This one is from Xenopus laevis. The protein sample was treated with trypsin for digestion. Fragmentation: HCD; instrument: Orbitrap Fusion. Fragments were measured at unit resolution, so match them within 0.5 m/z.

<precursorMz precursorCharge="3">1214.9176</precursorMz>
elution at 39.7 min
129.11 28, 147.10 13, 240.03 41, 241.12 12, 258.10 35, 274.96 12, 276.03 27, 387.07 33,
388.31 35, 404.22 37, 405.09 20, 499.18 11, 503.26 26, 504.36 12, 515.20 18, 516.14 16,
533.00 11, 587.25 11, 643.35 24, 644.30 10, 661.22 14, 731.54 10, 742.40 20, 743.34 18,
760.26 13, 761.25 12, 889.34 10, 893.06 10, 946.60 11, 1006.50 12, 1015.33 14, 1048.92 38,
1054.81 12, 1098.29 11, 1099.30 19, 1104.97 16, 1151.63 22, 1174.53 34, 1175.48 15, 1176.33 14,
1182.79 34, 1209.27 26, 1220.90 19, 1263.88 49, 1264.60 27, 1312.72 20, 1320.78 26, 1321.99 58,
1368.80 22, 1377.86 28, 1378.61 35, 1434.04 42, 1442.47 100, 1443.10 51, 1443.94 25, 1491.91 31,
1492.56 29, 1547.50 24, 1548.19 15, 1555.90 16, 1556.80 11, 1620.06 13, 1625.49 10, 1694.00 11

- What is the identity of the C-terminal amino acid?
  K, lysine.

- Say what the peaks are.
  {"147.10": "y1", "274.96": "y2", "388.31": "y3", "503.26": "y4", "731.54": "y6", "946.60": "y8", "1048.92": "y20 2+", "1099.30": "y21 2+", "1263.88": "y24 2+", "1377.86": "y26 2+", "1442.47": "y27 2+", "1491.91": "y28 2+", "1555.90": "y29 2+", "1620.06": "y30 2+", "258.10": "b2", "661.22": "b5", "760.26": "b6", "889.34": "b7", "1182.79": "b21 2+", "129.11": "y1-H2O", "1368.80": "y26-H2O 2+", "240.03": "b2-H2O", "387.07": "b3-H2O", "515.20": "b4-H2O", "643.35": "b5-H2O", "742.40": "b6-H2O", "1547.50": "b13 or y29-NH3 2+", "1209.27": "precursor-H2O 3+"}

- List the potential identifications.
  1. EQFQQVELDSNQTRPSTTTSSSASSTNIDDLKK	99%

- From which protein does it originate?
  Cytoskeleton-associated protein 5-A-like isoform X1 (LOC108715250, A0A8J1KHR5), residues 2027 to 2059 (shared; other genes: 1).

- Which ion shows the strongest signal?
  Assignment for m/z 1442.47: y27 2+, i.e. the last 27 residues (ELDSNQTRPSTTTSSSASSTNIDDLKK), charge 2+.